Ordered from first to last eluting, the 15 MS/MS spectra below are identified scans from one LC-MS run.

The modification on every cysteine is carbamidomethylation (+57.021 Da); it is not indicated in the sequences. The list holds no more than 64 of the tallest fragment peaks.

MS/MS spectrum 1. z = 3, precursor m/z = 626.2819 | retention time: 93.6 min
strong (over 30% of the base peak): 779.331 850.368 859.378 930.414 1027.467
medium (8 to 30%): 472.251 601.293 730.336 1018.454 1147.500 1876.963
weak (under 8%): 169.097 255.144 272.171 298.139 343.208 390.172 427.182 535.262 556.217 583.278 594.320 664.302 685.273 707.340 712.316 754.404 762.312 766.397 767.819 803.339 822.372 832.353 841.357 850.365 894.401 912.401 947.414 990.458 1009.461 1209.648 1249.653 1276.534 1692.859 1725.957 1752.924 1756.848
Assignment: NRYTEDAPAEEEEAPR (0.98)
Modified residues: none
Calculated monoisotopic mass: 1875.8235 Da
Mass error: +0.2 ppm
Order not shown by the fragments: N1-T4, P15-R16
Fragment ions:
b7	850.37
b6	779.33
y9	1027.47
y8	930.41
y7	859.38
y6	730.34
b9	1018.45
y5	601.29
b10	1147.50
y4	472.25
a9	990.46
b14^2	803.34
b11	1276.53
b5	664.30
y8-H2O	912.40
a7	822.37
b7-H2O	832.35
y3	343.21
b13^2	767.82
b6-NH3	762.31
y2	272.17
internal PAE	298.14
y9-H2O	1009.46
b8	947.41
b4	535.26
internal PAEE	427.18
b6^2	390.17
y2-NH3	255.14
y5-H2O	583.28
internal AP	169.10

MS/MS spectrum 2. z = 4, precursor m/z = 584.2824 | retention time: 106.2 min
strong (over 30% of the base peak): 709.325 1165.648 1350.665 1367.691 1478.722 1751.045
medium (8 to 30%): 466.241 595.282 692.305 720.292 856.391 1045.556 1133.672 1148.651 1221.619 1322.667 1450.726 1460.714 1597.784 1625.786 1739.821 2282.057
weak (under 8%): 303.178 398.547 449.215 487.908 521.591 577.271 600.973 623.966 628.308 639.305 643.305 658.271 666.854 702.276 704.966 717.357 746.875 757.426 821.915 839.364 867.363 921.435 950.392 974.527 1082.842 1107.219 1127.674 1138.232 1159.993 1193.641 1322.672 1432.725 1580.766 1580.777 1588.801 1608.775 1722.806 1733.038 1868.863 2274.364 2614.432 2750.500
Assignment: (pyro)-QHRPHIRPSEEQFNEYQR (0.90)
Modified residues: cyclisation to pyroglutamate on the N-terminus
Calculated monoisotopic mass: 2333.1050 Da
Mass error: -1.9 ppm
Order not shown by the fragments: Q1-H5, I6-E10, Q17-R18
Fragment ions:
b12	1478.72
b11	1350.67
y5	709.33
a12	1450.73
y6	856.39
b10	1221.62
a13	1597.78
a11	1322.67
b13	1625.79
y4	595.28
b14	1739.82
y3	466.24
b12-H2O	1460.71
y5-NH3	692.31
y6-NH3	839.36
b14-NH3	1722.81
y4-H2O	577.27
b13-NH3	1608.78
b15	1868.86
y2	303.18
b5	639.31
y3-NH3	449.22

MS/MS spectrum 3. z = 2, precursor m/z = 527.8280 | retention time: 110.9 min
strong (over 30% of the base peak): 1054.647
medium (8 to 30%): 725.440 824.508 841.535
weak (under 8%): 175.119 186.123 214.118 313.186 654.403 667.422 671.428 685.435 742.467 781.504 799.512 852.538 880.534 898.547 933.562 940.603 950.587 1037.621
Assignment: NVVAQLVRR (0.99)
Modified residues: none
Calculated monoisotopic mass: 1053.6407 Da
Mass error: +0.7 ppm
Order not shown by the fragments: Q5-R8
Fragment ions:
parent	1054.65
y7-NH3	824.51
y7	841.54
y6-NH3	725.44
b8	880.53
y6	742.47
y5-NH3	654.40
a2	186.12
y5	671.43
b2	214.12
b3	313.19
a8	852.54
y8	940.60
y1	175.12

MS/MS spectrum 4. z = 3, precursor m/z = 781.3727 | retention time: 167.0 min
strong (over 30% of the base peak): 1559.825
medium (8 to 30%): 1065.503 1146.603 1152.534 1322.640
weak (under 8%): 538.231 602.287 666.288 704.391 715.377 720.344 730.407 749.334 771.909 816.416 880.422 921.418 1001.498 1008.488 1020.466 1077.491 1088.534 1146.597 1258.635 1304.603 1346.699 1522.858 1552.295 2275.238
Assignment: NFTGQTASNVGLSGQTIQESM(ox)R (0.90)
Modified residues: oxidation on M21
Calculated monoisotopic mass: 2341.0968 Da
Mass error: -0.2 ppm
Order not shown by the fragments: N1-A7, S8-N9, T16-I17, E19-R22
Fragment ions:
y10	1152.53
y12	1322.64
y9	1065.50
y7	880.42
y10-CH4SO	1088.53
y12-CH4SO	1258.64
y5	666.29
y9-CH4SO	1001.50
b11	1077.49
y8	1008.49
y6-CH4SO	715.38
y4	538.23
y5-CH4SO	602.29
b10	1020.47
b7	720.34
b9	921.42

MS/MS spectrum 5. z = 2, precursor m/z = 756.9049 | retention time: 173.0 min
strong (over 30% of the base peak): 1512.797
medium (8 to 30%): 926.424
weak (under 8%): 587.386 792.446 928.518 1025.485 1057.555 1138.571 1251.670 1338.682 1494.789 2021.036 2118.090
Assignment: (ac)-AVSREPEDVIISR (0.99)
Modified residues: acetylation on the N-terminus
Calculated monoisotopic mass: 1511.7944 Da
Mass error: +0.6 ppm
Order not shown by the fragments: A1-R4, P6-D8
Fragment ions:
parent	1512.80
b8	926.42
y8	928.52
b10	1138.57
b9	1025.49
y5	587.39
y9	1057.56
b12	1338.68
b11	1251.67

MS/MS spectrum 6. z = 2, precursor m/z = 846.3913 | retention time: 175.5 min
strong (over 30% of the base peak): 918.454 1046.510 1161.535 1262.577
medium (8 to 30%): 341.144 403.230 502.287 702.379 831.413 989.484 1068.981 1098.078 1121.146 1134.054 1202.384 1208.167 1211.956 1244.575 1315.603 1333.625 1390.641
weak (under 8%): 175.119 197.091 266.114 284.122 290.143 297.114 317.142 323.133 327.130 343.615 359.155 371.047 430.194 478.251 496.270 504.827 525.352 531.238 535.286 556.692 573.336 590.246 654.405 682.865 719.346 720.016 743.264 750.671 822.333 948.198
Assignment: (ac)-ATSGATDGASEEAVLDR (0.99)
Modified residues: acetylation on the N-terminus
Calculated monoisotopic mass: 1690.7646 Da
Mass error: +2.0 ppm
Order not shown by the fragments: A1-S3, A13-V14
Fragment ions:
y12	1262.58
y10	1046.51
y11	1161.54
y8	918.45
y13	1333.63
y14	1390.64
y9	989.48
y13-H2O	1315.60
y6	702.38
b4-H2O	341.14
y12-H2O	1244.58
y7	831.41
y3	403.23
b4	359.16
b5	430.19
y5	573.34
b3-H2O	284.12
y1	175.12
b6	531.24
y2	290.14
b2-H2O	197.09

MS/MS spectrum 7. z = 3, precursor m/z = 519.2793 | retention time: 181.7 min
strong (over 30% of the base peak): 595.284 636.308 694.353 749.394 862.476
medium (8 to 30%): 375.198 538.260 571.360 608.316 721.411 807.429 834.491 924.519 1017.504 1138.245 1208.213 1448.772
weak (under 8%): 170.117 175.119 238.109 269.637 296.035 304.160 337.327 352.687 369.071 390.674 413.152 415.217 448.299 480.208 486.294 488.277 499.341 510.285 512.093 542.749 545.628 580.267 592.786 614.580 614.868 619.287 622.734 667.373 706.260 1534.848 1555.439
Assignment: NLDHGVLLVGYAER (0.99)
Modified residues: none
Calculated monoisotopic mass: 1554.8154 Da
Mass error: +0.4 ppm
Order not shown by the fragments: N1-V6
Fragment ions:
y5	595.28
b7	749.39
b8	862.48
y6	694.35
b6	636.31
y4	538.26
y7	807.43
y3	375.20
a6	608.32
y1	175.12
b6-NH3	619.29
y2	304.16
y4^2	269.64

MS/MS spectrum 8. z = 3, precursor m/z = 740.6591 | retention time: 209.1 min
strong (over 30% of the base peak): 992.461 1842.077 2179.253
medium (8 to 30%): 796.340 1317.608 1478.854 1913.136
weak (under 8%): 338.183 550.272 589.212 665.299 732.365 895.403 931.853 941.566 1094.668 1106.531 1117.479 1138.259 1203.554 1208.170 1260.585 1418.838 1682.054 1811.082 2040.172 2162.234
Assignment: (ac)-SEQSDVSQGGPNPVMDNFNR (0.90)
Modified residues: acetylation on the N-terminus
Calculated monoisotopic mass: 2218.9549 Da
Mass error: +0.2 ppm
Order not shown by the fragments: S1-D5, V6-Q8, P11-N12, N17-R20
Fragment ions:
y8	992.46
y6	796.34
y12	1317.61
y10	1203.55
y5	665.30
y11	1260.59
y7	895.40
y4	550.27
b5	589.21

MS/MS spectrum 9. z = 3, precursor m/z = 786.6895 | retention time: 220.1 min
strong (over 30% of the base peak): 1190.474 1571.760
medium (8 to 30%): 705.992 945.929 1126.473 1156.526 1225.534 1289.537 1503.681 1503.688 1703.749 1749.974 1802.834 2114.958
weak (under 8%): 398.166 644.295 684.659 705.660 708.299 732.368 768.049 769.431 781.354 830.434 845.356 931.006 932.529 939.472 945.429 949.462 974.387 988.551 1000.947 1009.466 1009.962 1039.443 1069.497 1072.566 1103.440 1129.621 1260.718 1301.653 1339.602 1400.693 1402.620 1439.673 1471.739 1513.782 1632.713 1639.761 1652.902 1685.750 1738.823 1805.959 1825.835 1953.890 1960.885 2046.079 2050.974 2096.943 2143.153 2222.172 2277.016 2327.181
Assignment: (ac)-SNPGASVAETIVSEEHGM(ox)AEER (0.99)
Modified residues: acetylation on the N-terminus and oxidation on M18
Calculated monoisotopic mass: 2357.0441 Da
Mass error: +1.1 ppm
Order not shown by the fragments: S1-N2, G17-R22
Fragment ions:
y10	1190.47
y11	1289.54
y15	1703.75
y20	2114.96
y11-CH4SO	1225.53
y10-CH4SO	1126.47
y16	1802.83
y17^2 M+1	945.93
y13	1503.68
y15-CH4SO	1639.76
y7	845.36
y8	974.39
y14	1632.71
y6	708.30
y17^2	945.43
y12	1402.62
y7-CH4SO	781.35
y9	1103.44
y20-CH4SO	2050.97
y20^3	705.66
y15-H2O	1685.75
y13-CH4SO	1439.67
y18	1960.89
y20-H2O	2096.94
y9-CH4SO	1039.44
y16-CH4SO	1738.82
y19-NH3^2	1000.95
y19^2	1009.47
b4	398.17
y6-CH4SO	644.30

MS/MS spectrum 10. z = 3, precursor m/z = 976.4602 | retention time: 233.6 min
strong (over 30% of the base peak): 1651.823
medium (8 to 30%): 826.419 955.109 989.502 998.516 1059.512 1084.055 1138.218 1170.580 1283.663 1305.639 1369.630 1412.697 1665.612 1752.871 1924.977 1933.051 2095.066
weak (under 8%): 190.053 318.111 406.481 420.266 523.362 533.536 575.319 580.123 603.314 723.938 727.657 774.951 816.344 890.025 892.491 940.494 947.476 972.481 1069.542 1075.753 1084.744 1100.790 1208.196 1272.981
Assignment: (ac)-M(ox)QGDGSQAVATATPAAEITEHEVGTELR (0.90)
Modified residues: acetylation on the N-terminus and oxidation on M1
Calculated monoisotopic mass: 2926.3614 Da
Mass error: -0.9 ppm
Order not shown by the fragments: G3-A8, T11-A12, P14-A16, H21-V23, G24-R28
Fragment ions:
y15	1651.82
y15^2	826.42
y20	2095.07
y19^2	998.52
y18	1924.98
y26^2	1305.64
y10	1170.58
y19-H2O^2	989.50
y16	1752.87
y12	1412.70
y11	1283.66
y9	1069.54
y8	940.49
y5	575.32
b1	190.05
b2	318.11

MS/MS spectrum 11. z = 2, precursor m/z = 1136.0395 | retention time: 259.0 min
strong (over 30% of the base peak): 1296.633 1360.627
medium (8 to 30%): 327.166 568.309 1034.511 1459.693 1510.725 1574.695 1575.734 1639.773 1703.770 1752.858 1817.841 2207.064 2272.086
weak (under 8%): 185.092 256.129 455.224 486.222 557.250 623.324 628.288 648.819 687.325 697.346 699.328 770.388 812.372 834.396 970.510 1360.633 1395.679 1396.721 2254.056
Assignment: (ac)-AAAAQLEDVPNDSLFHEVM(ox)R (0.99)
Modified residues: acetylation on the N-terminus and oxidation on M19
Calculated monoisotopic mass: 2270.0637 Da
Mass error: +0.3 ppm
Order not shown by the fragments: A1-A2, P10-D12, S13-L14, H16-R20
Fragment ions:
y11-CH4SO	1296.63
y14-CH4SO	1639.77
y14	1703.77
y13-CH4SO	1510.73
y15-CH4SO	1752.86
y12	1459.69
b4	327.17
y8	1034.51
b6	568.31
b5	455.22
b3	256.13
y8-CH4SO	970.51
y11	1360.63
y6	834.40
y5	687.33
internal QLED	486.22
b7	697.35
b8	812.37
b2	185.09
y5-CH4SO	623.32

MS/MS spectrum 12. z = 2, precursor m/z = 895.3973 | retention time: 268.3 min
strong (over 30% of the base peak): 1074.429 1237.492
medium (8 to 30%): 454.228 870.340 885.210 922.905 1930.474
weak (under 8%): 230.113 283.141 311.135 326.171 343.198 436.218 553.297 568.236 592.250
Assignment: (pyro)-QITQVYGFYDECQR (0.90)
Modified residues: cyclisation to pyroglutamate on the N-terminus
Calculated monoisotopic mass: 1788.7777 Da
Mass error: +1.3 ppm
Order not shown by the fragments: Q1-T3, G7-F8, Y9-D10, E11-R14
Fragment ions:
y9	1237.49
y8	1074.43
y6	870.34
b4	454.23
b5	553.30
y4	592.25
b4-H2O	436.22
internal TQ	230.11
b3	326.17
internal ITQ	343.20

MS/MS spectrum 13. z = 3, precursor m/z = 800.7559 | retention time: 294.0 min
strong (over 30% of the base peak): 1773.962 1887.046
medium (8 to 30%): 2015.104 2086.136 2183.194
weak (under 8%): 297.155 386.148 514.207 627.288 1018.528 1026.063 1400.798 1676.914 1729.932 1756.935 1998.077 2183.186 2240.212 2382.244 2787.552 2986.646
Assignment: CGPAQLPFELLRPFSTPGVTGR (0.90)
Modified residues: only the fixed ones
Calculated monoisotopic mass: 2399.2420 Da
Mass error: +1.6 ppm
Order not shown by the fragments: F8-E9, L10-R12, P13-R22
Fragment ions:
y16	1773.96
y17	1887.05
y18	2015.10
y20	2183.19
y19	2086.14
y18-NH3	1998.08
y10	1018.53
y21	2240.21
y15	1676.91
b5	514.21
y13	1400.80
internal PAQ	297.16
b6	627.29
y16-NH3	1756.94
b4	386.15

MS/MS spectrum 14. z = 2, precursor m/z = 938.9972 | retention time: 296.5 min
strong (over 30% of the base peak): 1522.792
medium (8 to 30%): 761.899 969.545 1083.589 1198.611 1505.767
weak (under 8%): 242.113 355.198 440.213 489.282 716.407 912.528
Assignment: (ac)-AQLPNLDNGPVNLSNLR (0.99)
Modified residues: acetylation on the N-terminus
Calculated monoisotopic mass: 1875.9803 Da
Mass error: -0.2 ppm
Order not shown by the fragments: A1-Q2, P4-L6, P10-V11, N12-L13, S14-R17
Fragment ions:
y14	1522.79
y14-NH3	1505.77
y11	1198.61
y10	1083.59
y9	969.55
y14^2	761.90
y8	912.53
b2	242.11
y6	716.41
internal PNLD	440.21
b3	355.20
y4	489.28

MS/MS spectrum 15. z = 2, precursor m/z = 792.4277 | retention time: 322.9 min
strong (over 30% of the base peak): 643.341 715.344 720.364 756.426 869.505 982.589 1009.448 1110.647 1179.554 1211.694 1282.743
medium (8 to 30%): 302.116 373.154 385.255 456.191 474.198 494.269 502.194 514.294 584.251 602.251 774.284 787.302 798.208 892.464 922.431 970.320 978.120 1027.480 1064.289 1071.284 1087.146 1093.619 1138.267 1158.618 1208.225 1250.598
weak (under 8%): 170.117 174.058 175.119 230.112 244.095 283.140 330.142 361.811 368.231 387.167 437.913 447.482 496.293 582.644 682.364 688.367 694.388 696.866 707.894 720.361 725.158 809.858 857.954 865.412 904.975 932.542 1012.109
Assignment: (ac)-MQATQLLLEEPIR (0.99)
Modified residues: acetylation on the N-terminus
Calculated monoisotopic mass: 1582.8389 Da
Mass error: +1.2 ppm
Order not shown by the fragments: P11-I12
Fragment ions:
y10	1211.69
y7	869.51
y8	982.59
y9	1110.65
y11	1282.74
y6	756.43
y5	643.34
b6	715.34
y4	514.29
b2	302.12
b3	373.15
y9-NH3	1093.62
b4-H2O	456.19
b4	474.20
y3	385.26
b5	602.25
b5-H2O	584.25
y3-NH3	368.23
y4-H2O	496.29
y1	175.12
b1	174.06
internal TQ	230.11

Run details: The specimen is from Physcomitrium patens. Proteins were digested with trypsin. Instrument for these spectra: LTQ Orbitrap Velos.